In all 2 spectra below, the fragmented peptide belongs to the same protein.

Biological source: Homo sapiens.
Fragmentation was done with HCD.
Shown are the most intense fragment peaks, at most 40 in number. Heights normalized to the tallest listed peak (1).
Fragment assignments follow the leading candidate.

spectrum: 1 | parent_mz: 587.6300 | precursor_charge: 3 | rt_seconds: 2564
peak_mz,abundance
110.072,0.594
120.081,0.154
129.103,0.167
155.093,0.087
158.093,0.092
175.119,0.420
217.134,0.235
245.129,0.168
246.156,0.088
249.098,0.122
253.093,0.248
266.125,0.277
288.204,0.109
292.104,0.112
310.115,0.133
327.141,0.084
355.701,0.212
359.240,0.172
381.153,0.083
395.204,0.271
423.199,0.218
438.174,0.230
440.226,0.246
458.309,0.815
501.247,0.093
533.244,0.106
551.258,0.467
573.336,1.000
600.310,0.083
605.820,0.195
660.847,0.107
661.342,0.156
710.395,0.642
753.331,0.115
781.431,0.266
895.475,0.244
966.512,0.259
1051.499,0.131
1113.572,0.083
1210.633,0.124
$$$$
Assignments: 110.072 (imm. H), 120.081 (imm. F), 158.093 (y1-NH3), 175.119 (y1), 217.134 (int PF-CO), 245.129 (int PF), 246.156 (y2), 253.093 (int DH), 266.125 (int HQ), 310.115 (int GDH), 355.701 (y6^2), 359.240 (y3), 381.153 (int DHQ), 395.204 (a4), 423.199 (b4), 438.174 (int GDHQ), 458.309 (y4), 501.247 (int PFANA), 533.244 (b5-H2O), 551.258 (b5), 573.336 (y5), 605.820 (y11^2), 660.847 (y12-H2O^2), 661.342 (y12-NH3^2), 710.395 (y6), 781.431 (y7), 895.475 (y8), 966.512 (y9), 1051.499 (b10), 1113.572 (y10), 1210.633 (y11)
Match: IGDHQPFANAHDVLAR, 0.99

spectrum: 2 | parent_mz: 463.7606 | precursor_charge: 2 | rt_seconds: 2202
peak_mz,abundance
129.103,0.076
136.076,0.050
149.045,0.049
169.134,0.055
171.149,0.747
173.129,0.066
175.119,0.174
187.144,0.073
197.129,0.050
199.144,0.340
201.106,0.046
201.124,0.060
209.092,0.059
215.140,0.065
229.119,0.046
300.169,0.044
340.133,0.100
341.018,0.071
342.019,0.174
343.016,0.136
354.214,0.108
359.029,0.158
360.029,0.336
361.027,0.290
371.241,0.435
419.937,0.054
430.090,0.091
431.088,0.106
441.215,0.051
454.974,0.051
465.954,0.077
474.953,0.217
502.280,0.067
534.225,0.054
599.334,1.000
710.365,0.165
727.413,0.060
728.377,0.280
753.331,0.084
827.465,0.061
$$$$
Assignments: 169.134 (int PV-CO), 171.149 (a2), 175.119 (y1), 197.129 (int PV), 199.144 (b2), 201.124 (int VE-CO), 229.119 (int VE), 300.169 (y5^2), 354.214 (y3-NH3), 371.241 (y3), 502.280 (y4), 599.334 (y5), 710.365 (y6-H2O), 728.377 (y6)
Match: VVEPMPVR, 0.99

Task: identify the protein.
Transmembrane protein 9B (TMEM9B, Q9NQ34).

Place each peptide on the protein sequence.
VVEPMPVR (71-78), IGDHQPFANAHDVLAR (146-161).

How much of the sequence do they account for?
The peptides include 24 of the 198 residues of the protein (12%).